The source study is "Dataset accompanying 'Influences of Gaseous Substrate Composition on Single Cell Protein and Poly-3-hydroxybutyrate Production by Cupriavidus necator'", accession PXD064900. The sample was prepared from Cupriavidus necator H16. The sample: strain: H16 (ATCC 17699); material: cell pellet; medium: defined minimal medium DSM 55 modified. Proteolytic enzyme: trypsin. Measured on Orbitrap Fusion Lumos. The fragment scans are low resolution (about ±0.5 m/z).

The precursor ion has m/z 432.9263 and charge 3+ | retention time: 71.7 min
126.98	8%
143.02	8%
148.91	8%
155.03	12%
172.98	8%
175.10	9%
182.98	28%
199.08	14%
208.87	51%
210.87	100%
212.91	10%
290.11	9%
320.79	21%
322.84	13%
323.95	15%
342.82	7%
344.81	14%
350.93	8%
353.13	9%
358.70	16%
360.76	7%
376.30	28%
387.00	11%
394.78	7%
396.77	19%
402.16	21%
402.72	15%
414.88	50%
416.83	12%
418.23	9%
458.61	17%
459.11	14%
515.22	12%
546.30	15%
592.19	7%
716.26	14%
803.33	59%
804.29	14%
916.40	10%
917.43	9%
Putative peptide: LGPLISAVQKDR
How sure: 99%
Modifications: none | Formula: C57H101N17O17 | Calculated mass: 1295.7561 Da | Cleavages seen: 9 of 11 | From protein: Aldehyde dehydrogenase family protein (H16_A1919, Q0KAF1) | Taxon: Cupriavidus necator | Measured neutral mass: 1295.757 Da | Residues whose order the peaks leave open: G2-P3, A7-V8
What each peak is:
803.33 → y7
376.30 → b8++ or y10+++
402.16 → y7++
458.61 → y8++
358.70 → y6++
546.30 → y4
804.29 → y7 iso1
716.26 → y6
515.22 → y9++
916.40 → y8
290.11 → y2
353.13 → a4
175.10 → y1
418.23 → y3
143.02 → a2
592.19 → y11++